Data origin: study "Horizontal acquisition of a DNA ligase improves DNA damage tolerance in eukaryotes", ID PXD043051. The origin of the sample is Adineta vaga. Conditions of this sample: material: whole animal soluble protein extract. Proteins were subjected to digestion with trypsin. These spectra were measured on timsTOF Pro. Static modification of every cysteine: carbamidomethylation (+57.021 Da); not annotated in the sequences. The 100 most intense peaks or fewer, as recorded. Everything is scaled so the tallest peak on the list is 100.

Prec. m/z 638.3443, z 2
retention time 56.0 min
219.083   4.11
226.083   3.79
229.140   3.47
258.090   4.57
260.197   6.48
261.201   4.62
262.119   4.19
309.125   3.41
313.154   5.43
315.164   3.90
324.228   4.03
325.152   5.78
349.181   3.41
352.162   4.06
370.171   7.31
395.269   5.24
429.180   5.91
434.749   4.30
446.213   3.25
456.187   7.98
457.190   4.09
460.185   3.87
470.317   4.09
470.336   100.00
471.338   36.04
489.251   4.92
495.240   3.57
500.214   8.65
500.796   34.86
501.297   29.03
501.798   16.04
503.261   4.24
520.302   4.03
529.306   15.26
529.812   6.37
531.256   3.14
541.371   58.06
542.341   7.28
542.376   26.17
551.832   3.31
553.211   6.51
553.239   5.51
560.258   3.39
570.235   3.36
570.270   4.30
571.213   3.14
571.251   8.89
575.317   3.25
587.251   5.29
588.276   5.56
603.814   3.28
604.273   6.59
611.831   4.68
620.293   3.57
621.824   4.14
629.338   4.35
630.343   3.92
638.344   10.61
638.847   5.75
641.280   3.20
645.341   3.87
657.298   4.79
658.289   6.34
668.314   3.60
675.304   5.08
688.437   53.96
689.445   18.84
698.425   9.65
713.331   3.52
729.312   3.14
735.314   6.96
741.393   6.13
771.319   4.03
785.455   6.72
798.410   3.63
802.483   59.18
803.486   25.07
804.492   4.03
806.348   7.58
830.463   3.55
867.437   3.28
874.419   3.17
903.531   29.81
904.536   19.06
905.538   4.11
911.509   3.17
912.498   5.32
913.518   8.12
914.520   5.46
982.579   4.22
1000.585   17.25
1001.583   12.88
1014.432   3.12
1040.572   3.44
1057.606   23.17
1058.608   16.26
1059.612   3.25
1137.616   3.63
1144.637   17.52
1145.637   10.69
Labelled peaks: 219.083: b2; 258.090: b3-H2O; 260.197: y2; 262.119: int. NF; 313.154: int. PTN; 324.228: int. PLI; 370.171: int. GPTN; 395.269: int. APLI; 456.187: b5-H2O; 457.190: b5-H2O+i; 470.336: y4; 471.338: y4+i; 500.796: y9^2; 501.297: y9^2+i; 501.798: y9^2+2i; 520.302: y10-H2O^2; 529.306: y10^2; 529.812: y10^2+i; 531.256: int. PTNFA; 541.371: y5; 542.376: y5+i; 570.235: b6-H2O; 629.338: parent-H2O^2; 638.344: parent^2; 638.847: parent^2+i; 688.437: y6; 689.445: y6+i; 735.314: b7; 785.455: y7-NH3; 802.483: y7; 803.486: y7+i; 804.492: y7+2i; 806.348: b8; 903.531: y8; 904.536: y8+i; 905.538: y8+2i; 982.579: y9-H2O; 1000.585: y9; 1001.583: y9+i; 1040.572: y10-NH3; 1057.606: y10; 1058.608: y10+i; 1059.612: y10+2i; 1144.637: y11; 1145.637: y11+i
Possible sequences: {"MSGPTNFAPLIK": "99%"}
Calculated monoisotopic mass: 1274.6693 Da
Precursor error: +3.7 ppm
Intensity explained: 75%
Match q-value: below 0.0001
Precursor neutral mass: 1274.674 Da
Residues whose order the peaks leave open: P9-L10, I11-K12